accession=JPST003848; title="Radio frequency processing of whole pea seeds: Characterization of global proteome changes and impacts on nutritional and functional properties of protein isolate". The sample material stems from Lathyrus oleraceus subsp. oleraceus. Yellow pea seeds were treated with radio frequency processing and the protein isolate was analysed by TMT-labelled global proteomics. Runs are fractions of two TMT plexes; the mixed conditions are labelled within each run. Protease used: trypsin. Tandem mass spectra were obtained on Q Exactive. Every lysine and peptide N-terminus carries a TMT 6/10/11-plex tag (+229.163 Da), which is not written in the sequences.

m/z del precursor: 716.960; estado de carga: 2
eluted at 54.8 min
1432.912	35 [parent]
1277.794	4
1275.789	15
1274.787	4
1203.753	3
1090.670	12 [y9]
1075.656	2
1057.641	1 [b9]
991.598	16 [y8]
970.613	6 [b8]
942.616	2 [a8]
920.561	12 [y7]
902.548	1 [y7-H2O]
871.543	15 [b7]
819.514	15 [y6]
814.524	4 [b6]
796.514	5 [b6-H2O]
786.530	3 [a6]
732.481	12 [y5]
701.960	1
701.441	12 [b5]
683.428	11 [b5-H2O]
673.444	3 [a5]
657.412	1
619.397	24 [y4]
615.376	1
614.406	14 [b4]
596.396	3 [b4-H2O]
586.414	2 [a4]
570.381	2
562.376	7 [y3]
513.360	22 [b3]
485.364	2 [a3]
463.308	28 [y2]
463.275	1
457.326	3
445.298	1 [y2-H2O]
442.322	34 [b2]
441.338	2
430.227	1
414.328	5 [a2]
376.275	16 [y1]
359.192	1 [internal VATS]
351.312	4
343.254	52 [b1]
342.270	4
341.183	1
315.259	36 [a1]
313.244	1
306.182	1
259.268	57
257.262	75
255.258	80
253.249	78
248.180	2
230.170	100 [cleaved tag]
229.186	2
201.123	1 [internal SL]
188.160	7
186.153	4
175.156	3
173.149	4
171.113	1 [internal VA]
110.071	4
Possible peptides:
* IVATSLGVSK - 99%
Chemical formula: C59[13C]8H119N13[15N]2O18; Calculated monoisotopic mass: 1431.9067 Da; Matched intensity: 58%; Bonds covered: 9 of 9; Stretches of unproven order: none